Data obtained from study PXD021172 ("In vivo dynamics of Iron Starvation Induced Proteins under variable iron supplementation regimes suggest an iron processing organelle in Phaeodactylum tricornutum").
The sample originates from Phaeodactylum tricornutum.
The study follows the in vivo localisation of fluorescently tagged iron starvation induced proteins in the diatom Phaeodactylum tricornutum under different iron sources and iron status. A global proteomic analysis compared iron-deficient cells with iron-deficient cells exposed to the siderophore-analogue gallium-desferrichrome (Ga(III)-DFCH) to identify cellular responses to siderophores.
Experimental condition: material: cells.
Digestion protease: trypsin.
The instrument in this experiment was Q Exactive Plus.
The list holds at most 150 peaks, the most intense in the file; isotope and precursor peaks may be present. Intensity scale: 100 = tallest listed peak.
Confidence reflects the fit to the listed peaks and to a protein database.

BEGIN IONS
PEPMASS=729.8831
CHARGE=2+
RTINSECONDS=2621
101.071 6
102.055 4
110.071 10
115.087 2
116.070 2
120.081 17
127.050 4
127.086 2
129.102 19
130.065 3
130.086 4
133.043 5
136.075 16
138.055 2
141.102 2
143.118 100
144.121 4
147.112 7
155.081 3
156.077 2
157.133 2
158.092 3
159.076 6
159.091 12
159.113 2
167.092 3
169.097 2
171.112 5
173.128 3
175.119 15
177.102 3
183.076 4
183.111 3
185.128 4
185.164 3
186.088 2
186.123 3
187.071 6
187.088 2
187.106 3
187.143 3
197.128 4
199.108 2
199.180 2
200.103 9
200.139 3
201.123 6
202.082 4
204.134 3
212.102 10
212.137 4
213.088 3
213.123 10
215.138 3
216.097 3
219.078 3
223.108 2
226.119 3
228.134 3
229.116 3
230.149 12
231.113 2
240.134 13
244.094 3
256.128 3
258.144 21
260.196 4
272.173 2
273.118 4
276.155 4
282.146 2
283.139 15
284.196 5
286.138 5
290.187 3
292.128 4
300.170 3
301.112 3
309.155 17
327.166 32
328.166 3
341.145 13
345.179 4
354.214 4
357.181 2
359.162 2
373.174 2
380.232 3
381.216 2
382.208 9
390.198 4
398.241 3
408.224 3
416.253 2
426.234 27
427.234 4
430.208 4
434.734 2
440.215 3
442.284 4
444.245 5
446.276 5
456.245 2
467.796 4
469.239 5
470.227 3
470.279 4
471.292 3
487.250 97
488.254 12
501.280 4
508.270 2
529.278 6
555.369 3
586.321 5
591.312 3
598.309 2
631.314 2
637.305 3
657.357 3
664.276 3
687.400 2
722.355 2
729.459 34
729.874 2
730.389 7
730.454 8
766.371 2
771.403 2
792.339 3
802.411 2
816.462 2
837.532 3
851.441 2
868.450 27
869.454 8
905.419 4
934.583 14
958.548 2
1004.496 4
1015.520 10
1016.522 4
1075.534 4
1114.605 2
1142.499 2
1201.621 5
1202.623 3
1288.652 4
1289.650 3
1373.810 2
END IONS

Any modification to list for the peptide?
Yes. The peptide carries the following: carbamidomethylation on the N-terminus.

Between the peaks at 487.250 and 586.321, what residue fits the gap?
The residue matching the gap of 99.071 is valine (V), residue mass 99.068.

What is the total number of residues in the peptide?
Length: 13 residues.

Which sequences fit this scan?
(cam)-ISSVFPNAVPNEK [0.90]

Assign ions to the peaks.
y1 = 147.112, y2 = 276.155, y3 = 390.198, y4 = 487.250, y5 = 586.321, y6 = 657.357, y7 = 771.403, y8 = 868.450, y8++ = 434.734, y9 = 1015.520, y11 = 1201.621, y12 = 1288.652, b1 = 171.112, b2 = 258.144, b3 = 345.179, b4 = 444.245, b5 = 591.312, b7 = 802.411, y1-H2O = 129.102, y1-NH3 = 130.086, y3-NH3 = 373.174, y4-H2O = 469.239, y4-NH3 = 470.227, b2-H2O = 240.134, b3-H2O = 327.166, b4-H2O = 426.234, a1 = 143.118, a2 = 230.149, a4 = 416.253, int NA-CO = 158.092, int SV-CO = 159.113, int SV-H2O = 169.097, int NA = 186.088, int SV = 187.106, int VP = 197.128, int PN = 212.102, int NE-CO = 216.097, int NE = 244.094, int PNA = 283.139, int PNE = 341.145, int PNAV = 382.208, int FPNA = 430.208, int VPNE = 440.215, immonium E = 102.055, immonium F = 120.081, a1 isotope = 144.121, b3-H2O isotope = 328.166, b4-H2O isotope = 427.234, y4 isotope = 488.254, y8 isotope = 869.454, y9 isotope = 1016.522, y11 isotope = 1202.623, y12 isotope = 1289.650

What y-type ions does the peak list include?
y1, y2, y3, y4, y5, y6, y7, y8, y9, y11 and y12.